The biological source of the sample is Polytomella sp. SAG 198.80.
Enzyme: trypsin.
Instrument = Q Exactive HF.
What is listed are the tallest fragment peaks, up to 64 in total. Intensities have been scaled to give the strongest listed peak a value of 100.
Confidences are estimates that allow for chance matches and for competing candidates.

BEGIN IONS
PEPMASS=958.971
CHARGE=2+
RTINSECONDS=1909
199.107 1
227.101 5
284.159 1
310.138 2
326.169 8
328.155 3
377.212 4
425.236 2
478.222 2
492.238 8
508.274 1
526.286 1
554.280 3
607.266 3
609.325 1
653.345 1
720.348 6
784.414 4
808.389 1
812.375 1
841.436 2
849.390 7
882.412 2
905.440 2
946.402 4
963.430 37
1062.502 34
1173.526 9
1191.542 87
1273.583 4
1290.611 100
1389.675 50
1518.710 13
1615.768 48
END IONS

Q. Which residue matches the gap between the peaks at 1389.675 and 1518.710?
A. The observed gap, 129.035, agrees with the residue mass of glutamate (E), 129.043.

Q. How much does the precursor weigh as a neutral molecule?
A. Computed: 1915.927 Da. Method: (m/z − 1.00728) × 2.

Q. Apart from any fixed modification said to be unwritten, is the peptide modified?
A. Nope.

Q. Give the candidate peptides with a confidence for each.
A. ISTPEVVEVNELDDTTR
Estimated probability: 99%
Alternatives: -

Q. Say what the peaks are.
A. 1290.611 is y11+, 1191.542 is y10+, 1389.675 is y12+, 1615.768 is y14+, 963.430 is y8+, 1062.502 is y9+, 1518.710 is y13+, 1173.526 is y10-H2O+, 326.169 is internal PEV, 492.238 is y4+, 849.390 is y7+, 720.348 is y6+, 227.101 is internal PE, 377.212 is y3+, 946.402 is y8-NH3+, 1273.583 is y11-NH3+, 607.266 is y5+, 554.280 is internal PEVVE, 425.236 is internal PEVV, 808.389 is y14++, 199.107 is internal TP, 284.159 is b3-H2O+, 609.325 is b6-H2O+, 653.345 is internal PEVVEV